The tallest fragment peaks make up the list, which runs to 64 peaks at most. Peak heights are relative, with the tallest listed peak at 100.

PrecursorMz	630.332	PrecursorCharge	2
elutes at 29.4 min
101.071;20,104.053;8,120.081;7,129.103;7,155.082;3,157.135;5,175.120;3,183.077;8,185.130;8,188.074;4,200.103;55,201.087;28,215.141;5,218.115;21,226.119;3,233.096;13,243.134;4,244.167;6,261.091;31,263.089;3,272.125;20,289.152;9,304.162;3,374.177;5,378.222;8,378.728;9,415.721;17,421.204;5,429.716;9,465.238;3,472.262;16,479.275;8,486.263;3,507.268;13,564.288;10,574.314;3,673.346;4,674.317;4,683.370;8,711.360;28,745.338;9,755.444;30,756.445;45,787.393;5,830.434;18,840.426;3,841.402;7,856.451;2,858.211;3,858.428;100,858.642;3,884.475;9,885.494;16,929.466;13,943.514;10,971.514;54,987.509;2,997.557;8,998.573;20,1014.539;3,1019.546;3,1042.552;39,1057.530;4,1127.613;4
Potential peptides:
- IANAHGFFIAQA | confident
PTMs: none | Molecular formula: C59H86N16O15 | Calculated monoisotopic mass: 1258.6459 Da | Cleavages seen: 7 of 11 | Protein: Large ribosomal subunit protein uL1 (rpl1, Q6M0L0) | Position in protein: 98-109 | Taxon: Methanococcus maripaludis | Residues the ladder does not order: I1-A2, N3-H5, Q11-A12
Fragment annotation:
y2	218.115
y3	289.152
b2	185.130
b5	507.268
b6	564.288
b7	711.360
b8	858.428
b8^2	429.716
b9	971.514
b9^2	486.263
b10	1042.552
y2-H2O	200.103
y2-NH3	201.087
y3-NH3	272.125
b8-H2O	840.426
b8-NH3	841.402
b8-NH3^2	421.204
a2	157.135
a5	479.275
a8	830.434
a9	943.514
imm. Q	101.071
imm. F	120.081

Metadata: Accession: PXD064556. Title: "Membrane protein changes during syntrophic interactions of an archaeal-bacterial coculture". Species in the dataset: Nitratidesulfovibrio vulgaris str. Hildenborough and Methanococcus maripaludis S2. Recorded for this sample: treatment: monoculture; material: whole cells; medium: CCMA medium, anaerobic, 37 °C; time: stationary phase. enzyme=trypsin. Fragmentation: HCD; instrument: Orbitrap Exploris 480.